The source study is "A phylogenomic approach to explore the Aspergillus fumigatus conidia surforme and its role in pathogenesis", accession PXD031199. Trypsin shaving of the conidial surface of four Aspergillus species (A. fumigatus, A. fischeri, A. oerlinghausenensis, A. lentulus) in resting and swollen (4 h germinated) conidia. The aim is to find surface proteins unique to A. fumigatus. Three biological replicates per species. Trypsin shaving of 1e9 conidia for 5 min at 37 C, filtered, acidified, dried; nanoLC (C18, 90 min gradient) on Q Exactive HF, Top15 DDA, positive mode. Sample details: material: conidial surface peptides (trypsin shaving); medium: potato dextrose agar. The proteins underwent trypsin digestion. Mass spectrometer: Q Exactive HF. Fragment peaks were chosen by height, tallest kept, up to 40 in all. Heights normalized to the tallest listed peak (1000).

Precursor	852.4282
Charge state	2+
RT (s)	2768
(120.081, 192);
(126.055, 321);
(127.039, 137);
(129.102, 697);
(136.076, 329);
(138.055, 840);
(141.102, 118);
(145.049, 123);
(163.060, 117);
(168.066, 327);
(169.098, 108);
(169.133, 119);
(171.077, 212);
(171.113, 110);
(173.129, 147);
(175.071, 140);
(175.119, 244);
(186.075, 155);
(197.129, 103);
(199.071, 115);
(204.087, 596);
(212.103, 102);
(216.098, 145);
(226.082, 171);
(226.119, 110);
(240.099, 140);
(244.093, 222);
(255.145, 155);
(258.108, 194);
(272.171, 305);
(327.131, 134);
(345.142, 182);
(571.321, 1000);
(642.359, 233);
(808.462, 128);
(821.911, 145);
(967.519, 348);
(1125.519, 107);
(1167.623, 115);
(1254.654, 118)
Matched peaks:
- y1+ +R, 175.119
- y2+ +P, 272.171
- y5+ +PTT, 571.321
- y6+ +A, 642.359
- y9+ +DPL, 967.519
- y11+ +SL, 1167.623
- y12+ +S, 1254.654
- b2+ +SS, 175.071
- y2-NH3+, 255.145
- b3-H2O+, 244.093
- b4-H2O+, 345.142
Sequences that fit:
#1 SSSTSSSLDPLAPTTPR, high, 99%
Modifications: none
Chemical formula: C70H118N20O29
Precursor mass error: +2.6 ppm
Share of listed intensity explained: 33%
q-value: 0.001
Precursor neutral mass: 1702.842 Da